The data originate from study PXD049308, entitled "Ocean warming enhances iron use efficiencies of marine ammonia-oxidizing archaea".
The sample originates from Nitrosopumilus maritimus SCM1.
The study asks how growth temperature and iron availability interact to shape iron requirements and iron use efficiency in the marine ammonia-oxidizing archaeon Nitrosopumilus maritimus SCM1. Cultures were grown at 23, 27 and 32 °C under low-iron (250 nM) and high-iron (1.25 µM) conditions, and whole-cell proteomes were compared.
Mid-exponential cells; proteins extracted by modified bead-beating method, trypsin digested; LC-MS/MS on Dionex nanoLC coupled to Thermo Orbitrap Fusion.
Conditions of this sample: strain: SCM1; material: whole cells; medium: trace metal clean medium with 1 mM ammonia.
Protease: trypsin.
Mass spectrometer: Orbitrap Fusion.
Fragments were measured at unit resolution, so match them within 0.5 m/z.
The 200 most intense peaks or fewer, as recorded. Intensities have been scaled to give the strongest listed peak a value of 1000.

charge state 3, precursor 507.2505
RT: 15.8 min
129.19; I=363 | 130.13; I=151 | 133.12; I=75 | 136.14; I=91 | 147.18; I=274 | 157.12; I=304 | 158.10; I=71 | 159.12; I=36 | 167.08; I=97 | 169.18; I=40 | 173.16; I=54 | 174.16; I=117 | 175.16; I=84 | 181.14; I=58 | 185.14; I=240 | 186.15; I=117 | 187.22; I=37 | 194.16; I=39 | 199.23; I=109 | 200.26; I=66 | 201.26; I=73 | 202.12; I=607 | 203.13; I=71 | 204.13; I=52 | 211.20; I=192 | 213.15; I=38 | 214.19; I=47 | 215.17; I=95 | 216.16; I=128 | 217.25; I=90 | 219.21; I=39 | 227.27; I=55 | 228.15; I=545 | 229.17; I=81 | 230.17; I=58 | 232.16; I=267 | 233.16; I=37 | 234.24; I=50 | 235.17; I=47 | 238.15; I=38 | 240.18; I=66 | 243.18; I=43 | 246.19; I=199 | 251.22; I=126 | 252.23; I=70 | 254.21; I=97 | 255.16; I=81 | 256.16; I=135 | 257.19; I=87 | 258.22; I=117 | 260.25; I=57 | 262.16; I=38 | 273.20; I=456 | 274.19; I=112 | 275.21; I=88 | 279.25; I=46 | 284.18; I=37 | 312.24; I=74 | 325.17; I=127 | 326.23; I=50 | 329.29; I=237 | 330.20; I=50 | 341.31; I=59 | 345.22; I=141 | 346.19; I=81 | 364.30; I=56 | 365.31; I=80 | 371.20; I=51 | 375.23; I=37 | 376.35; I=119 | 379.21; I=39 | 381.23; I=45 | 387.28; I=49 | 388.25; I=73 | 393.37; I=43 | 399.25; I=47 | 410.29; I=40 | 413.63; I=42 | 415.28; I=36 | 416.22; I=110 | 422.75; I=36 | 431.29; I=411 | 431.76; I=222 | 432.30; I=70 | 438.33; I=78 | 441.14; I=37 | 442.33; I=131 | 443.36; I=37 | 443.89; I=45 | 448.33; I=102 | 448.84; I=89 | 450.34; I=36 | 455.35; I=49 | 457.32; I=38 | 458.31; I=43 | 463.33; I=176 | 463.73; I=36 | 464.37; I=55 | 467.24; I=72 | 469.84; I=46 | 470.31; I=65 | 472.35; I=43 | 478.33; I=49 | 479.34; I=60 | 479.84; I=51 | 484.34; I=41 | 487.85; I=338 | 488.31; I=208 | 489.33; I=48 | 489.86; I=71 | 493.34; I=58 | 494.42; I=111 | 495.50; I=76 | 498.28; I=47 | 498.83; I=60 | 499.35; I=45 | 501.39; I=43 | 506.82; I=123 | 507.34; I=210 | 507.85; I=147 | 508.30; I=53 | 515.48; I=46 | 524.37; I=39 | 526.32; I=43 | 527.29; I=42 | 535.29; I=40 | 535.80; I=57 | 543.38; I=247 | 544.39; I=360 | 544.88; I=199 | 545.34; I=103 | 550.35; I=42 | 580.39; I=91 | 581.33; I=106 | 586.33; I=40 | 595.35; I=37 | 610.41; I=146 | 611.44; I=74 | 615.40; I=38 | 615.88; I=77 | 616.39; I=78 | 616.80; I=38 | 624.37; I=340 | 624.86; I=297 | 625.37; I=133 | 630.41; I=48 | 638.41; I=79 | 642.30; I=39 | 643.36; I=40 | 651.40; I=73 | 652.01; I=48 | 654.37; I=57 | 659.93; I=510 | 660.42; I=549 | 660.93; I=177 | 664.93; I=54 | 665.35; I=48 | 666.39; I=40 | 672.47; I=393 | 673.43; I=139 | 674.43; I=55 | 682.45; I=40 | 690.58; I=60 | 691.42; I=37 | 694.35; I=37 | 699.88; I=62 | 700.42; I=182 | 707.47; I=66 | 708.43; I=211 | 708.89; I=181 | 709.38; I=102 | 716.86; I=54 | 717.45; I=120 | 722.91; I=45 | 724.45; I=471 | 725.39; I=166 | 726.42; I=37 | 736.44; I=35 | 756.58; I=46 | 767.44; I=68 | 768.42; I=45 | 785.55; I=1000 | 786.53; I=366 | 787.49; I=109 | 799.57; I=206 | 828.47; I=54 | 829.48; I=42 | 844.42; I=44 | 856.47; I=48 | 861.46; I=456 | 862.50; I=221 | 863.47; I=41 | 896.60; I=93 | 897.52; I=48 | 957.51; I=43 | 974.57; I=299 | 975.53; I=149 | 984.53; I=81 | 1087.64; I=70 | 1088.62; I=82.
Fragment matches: 129.19 is y1-H2O, 147.18 is y1, 174.16 is a2, 185.14 is b2-NH3, 202.12 is b2, 232.16 is y4^2, 256.16 is b3-NH3, 258.22 is y2-NH3, 273.20 is b3, 275.21 is y2, 376.35 is y3, 416.22 is b4-NH3, 431.29 is y7^2, 463.33 is y4, 487.85 is y8^2, 544.39 is y9^2, 610.41 is y5, 611.44 is y5 13C, 624.37 is y10^2, 659.93 is y11^2, 724.45 is y6, 725.39 is y6 13C, 861.46 is y7, 862.50 is y7 13C, 974.57 is y8, 975.53 is y8 13C, 1087.64 is y9
Candidate peptides:
1) SNAC[+57.0215]ILHNFSTQK: 99%
Chemical formula: C64H102N20O21S; Precursor error: +3.1 ppm; Explained intensity: 31%; Bond coverage: 11 of 12; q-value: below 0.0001; Taxon: Nitrosopumilus maritimus; Measured neutral mass: 1518.730 Da; Order not shown by the fragments: S1-N2